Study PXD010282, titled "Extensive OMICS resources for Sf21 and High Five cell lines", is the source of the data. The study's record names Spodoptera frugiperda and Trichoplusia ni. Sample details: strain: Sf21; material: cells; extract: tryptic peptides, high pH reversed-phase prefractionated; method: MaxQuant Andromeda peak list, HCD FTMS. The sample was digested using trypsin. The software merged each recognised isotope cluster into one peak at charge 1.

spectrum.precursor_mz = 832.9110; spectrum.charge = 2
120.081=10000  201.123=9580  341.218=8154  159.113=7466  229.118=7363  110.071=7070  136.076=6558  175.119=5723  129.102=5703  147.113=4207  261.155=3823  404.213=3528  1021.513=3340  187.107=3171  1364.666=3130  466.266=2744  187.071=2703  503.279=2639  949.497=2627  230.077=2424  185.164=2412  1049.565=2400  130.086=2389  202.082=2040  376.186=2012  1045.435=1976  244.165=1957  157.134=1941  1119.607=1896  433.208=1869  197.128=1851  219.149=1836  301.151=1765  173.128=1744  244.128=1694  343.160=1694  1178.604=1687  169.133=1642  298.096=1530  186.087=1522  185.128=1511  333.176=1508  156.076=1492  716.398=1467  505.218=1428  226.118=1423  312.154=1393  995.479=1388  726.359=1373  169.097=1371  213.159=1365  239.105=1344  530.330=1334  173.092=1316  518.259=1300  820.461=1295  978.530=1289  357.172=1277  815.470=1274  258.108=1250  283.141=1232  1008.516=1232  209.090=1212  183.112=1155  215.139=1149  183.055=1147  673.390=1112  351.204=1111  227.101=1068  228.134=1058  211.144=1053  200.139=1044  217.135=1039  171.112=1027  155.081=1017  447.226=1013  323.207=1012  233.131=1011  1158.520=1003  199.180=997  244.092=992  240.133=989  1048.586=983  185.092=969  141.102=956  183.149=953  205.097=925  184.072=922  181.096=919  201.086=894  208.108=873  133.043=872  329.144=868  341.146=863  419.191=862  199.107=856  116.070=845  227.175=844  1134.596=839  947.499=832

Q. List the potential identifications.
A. NSVGEEAYVADELLR
Estimated probability: 99%

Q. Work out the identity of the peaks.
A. 175.119 y1; 530.330 y4; 716.398 y6; 815.470 y7; 978.530 y8; 1049.565 y9; 1178.604 y10; 1364.666 y12; 202.082 b2; 301.151 b3; 184.072 b2-H2O; 283.141 b3-H2O; 341.146 b4-NH3; 136.076 immonium Y

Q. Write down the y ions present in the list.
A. y1, y4, y6, y7, y8, y9, y10 and y12.

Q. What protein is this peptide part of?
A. SFRICE_024056 (SFRICE_024056, A0A2H1WU03, Spodoptera frugiperda), residues 319 to 333; the same sequence is also encoded elsewhere (other genes: 1).

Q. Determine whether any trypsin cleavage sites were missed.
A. Count: 0.

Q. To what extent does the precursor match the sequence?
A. The deviation from the calculated m/z of 832.9099 is +1.3 ppm.